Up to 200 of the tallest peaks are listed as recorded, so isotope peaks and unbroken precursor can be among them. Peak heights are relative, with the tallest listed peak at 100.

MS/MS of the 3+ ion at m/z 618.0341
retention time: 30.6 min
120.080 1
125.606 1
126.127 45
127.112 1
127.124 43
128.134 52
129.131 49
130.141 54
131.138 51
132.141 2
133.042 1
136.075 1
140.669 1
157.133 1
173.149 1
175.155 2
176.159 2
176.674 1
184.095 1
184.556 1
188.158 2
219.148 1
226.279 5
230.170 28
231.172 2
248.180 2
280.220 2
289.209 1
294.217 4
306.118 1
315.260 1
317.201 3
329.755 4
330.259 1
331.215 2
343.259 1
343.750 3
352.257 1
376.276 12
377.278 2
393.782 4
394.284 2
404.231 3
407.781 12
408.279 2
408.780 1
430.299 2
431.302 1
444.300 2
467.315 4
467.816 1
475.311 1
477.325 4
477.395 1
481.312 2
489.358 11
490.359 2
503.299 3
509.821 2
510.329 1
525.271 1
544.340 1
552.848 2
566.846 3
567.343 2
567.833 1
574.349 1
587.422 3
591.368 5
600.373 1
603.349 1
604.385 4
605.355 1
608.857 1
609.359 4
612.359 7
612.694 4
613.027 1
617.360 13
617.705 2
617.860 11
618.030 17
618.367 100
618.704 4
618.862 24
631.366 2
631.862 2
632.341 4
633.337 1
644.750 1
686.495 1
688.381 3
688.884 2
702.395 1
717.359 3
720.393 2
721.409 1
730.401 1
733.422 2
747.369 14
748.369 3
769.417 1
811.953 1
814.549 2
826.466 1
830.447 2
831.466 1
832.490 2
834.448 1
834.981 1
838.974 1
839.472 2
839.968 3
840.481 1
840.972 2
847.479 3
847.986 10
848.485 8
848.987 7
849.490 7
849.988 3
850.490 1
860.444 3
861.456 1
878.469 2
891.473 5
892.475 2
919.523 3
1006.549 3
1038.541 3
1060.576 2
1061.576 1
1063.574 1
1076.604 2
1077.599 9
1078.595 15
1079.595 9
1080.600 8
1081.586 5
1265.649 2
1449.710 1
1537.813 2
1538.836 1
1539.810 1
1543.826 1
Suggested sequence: (tmt)-K(tmt)VQFGNENTK(tmt)
Reliability: 99%
PTMs: a TMT 6/10/11-plex tag on the N-terminus, a TMT 6/10/11-plex tag on K1 and a TMT 6/10/11-plex tag on K10 | Monoisotopic mass: 1851.0823 Da | Error: -1.0 ppm | Share of listed intensity explained: 52% | Species: Homo sapiens | Neutral mass: 1851.080 Da | Stretches of unproven order: none
Fragment matches: 130.141 is reporter ion | 128.134 is reporter ion | 131.138 is reporter ion | 129.131 is reporter ion | 126.127 is reporter ion | 127.124 is reporter ion | 230.170 is cleaved tag | 618.030 is p+++ | 376.276 is y1 | 407.781 is b3++ | 612.359 is p-NH3+++ | 591.368 is y3 | 891.473 is y6 | 477.325 is y2 | 612.694 is p-NH3+++ isotope | 294.217 is b1++ | 566.846 is b6++ | 343.750 is b2++ | 587.422 is b1 | 688.381 is b8++ | 1038.541 is y7 | 814.549 is b3 | 631.366 is b7++ | 631.862 is b7++ isotope | 481.312 is b4++ | 567.343 is b6++ isotope | 231.172 is cleaved tag isotope | 408.279 is b3++ isotope | 509.821 is b5++ | 892.475 is y6 isotope | 720.393 is y4 | 688.884 is b8++ isotope | 1265.649 is y9 | 132.141 is reporter ion isotope | 377.278 is y1 isotope | 574.349 is y3-NH3 | 120.080 is imm. F | 702.395 is y4-H2O | 834.448 is y5 | 686.495 is b2 | 408.780 is b3++ 2nd isotope | 730.401 is b9-NH3++ | 613.027 is p-NH3+++ 2nd isotope

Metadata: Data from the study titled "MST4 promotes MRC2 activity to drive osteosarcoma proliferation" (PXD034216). Taxon: Homo sapiens. Recorded for this sample: strain: SaOS-2; material: osteosarcoma cells; tmt mix: MST4 overexpression and empty vector control, three replicates each. Protease used: trypsin. MS instrument: Orbitrap Fusion | fragmentation: HCD.